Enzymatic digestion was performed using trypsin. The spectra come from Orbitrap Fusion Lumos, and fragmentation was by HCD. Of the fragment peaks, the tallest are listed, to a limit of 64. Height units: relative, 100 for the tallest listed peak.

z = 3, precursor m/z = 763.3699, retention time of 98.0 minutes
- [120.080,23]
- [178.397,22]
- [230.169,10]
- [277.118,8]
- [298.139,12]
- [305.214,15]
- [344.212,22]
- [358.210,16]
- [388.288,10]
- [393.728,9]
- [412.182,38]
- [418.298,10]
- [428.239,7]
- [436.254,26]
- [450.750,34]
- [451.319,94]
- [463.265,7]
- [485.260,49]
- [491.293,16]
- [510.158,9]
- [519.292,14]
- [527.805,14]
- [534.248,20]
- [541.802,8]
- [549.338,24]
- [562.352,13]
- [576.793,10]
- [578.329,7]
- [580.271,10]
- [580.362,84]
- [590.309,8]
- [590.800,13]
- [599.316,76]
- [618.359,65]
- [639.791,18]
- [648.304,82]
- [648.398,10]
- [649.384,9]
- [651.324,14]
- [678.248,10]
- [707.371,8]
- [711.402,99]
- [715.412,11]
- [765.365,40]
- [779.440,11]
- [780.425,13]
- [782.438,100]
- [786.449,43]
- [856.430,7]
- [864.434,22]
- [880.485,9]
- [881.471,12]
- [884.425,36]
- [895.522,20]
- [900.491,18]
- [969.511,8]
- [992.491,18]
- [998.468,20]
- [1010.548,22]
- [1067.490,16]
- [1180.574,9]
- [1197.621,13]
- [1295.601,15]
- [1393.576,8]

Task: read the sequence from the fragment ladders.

Precursor: m/z 763.3699; charge: 3+; neutral mass: 2287.088 Da.

Reading the y ions from the C-terminus, with water plus a proton (19.018) as the start:
y1 451.319: +432.301 = K(+304.21)
y2 580.362: +129.043 = E
y3 711.402: +131.040 = M
y4 782.438: +71.036 = A
y5 895.522: +113.084 = L/I
y6 1010.548: +115.026 = D
From the final y ion to the whole peptide (MH+): 1277.55 = a stretch of undetermined residues

b ions in order from the N-terminus, measured from a proton (1.007):
b1 436.254: +435.247 = M with the terminal +304.21
b2 549.338: +113.084 = L/I
b(n) 884.425: +335.087 = a stretch of undetermined residues
b(n) 998.468: +114.043 = N
b(n) 1393.576: +395.108 = a stretch of undetermined residues

Across the two ladders, b 998.468 to the complement of y 1010.548: 280.09 = a stretch of undetermined residues

What the steps support is (tmtpro)-ML[gap 335.087]N[gap 280.09]DLAMEK(tmtpro); they leave the rest open. I and L are not distinguished.

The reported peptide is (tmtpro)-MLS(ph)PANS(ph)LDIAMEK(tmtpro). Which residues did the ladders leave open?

335.087 = S(ph)PA (calculated 335.088)
280.09 = S(ph)L (calculated 280.082)
The peptide's calculated mass is 2287.089 Da.

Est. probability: 99%
Explained peaks: 451.319 [y1+], 580.362 [y2+], 711.402 [y3+], 782.438 [y4+], 895.522 [y5+], 1010.548 [y6+], 436.254 [b1+], 549.338 [b2+], 884.425 [b5+], 998.468 [b6+], 1393.576 [b9+], 562.352 [y2-H2O+], 618.359 [b3-H3PO4+], 715.412 [b4-H3PO4+], 786.449 [b5-H3PO4+], 900.491 [b6-H3PO4+], 1067.490 [b7-H3PO4+], 1180.574 [b8-H3PO4+], 1295.601 [b9-H3PO4+], 856.430 [a5+], 510.158 [NS(ph)LD internal], 678.248 [PANS(ph)LD internal], 305.214 [cleaved tag]